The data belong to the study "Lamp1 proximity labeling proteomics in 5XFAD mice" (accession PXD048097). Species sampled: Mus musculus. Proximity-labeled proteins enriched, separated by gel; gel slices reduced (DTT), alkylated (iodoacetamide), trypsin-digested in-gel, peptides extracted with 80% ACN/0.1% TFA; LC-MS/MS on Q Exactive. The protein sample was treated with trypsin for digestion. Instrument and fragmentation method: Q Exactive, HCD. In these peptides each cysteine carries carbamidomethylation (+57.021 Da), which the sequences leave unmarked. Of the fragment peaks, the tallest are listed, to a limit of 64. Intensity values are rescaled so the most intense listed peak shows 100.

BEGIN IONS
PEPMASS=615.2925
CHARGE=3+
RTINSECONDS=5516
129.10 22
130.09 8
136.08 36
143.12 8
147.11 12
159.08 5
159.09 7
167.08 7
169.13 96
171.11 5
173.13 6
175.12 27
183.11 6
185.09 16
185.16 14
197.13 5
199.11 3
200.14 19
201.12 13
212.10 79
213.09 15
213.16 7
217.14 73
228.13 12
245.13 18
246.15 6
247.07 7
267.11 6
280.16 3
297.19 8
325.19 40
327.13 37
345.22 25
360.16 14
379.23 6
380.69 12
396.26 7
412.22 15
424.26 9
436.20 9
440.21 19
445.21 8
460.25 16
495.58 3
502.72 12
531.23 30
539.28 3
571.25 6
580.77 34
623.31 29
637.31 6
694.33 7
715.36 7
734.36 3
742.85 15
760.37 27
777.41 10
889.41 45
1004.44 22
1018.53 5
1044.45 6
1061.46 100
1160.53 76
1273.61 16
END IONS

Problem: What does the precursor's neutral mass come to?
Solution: The value is 1842.856 Da, the product of (m/z − 1.00728) and 3.

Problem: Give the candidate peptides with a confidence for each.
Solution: IMDPNIVGN[Deamidated]EHYDVAR, probability 0.99

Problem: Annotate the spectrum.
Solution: 136.08 is imm(Y) | 143.12 is internal-VA-28 | 171.11 is internal-VA | 175.12 is y1 | 185.09 is internal-DP-28 | 185.16 is internal-IV-28 | 200.14 is internal-NI-28 | 212.10 is internal-PN | 213.09 is internal-DP | 213.16 is internal-IV | 217.14 is a2 | 228.13 is internal-NI | 245.13 is b2 | 246.15 is y2 | 247.07 is internal-MD | 267.11 is internal-EH | 325.19 is internal-PNI | 327.13 is internal-DPN | 345.22 is y3 | 360.16 is b3 | 380.69 is y6(2+) | 424.26 is internal-PNIV | 436.20 is y7-18(2+) | 440.21 is internal-DPNI | 445.21 is y7(2+) | 460.25 is y4 | 495.58 is y13(3+) | 502.72 is y8(2+) | 531.23 is y9(2+) | 571.25 is b5 | 580.77 is y10(2+) | 623.31 is y5 | 637.31 is y11(2+) | 694.33 is y12(2+) | 742.85 is y13(2+) | 760.37 is y6 | 889.41 is y7 | 1004.44 is y8 | 1061.46 is y9 | 1160.53 is y10 | 1273.61 is y11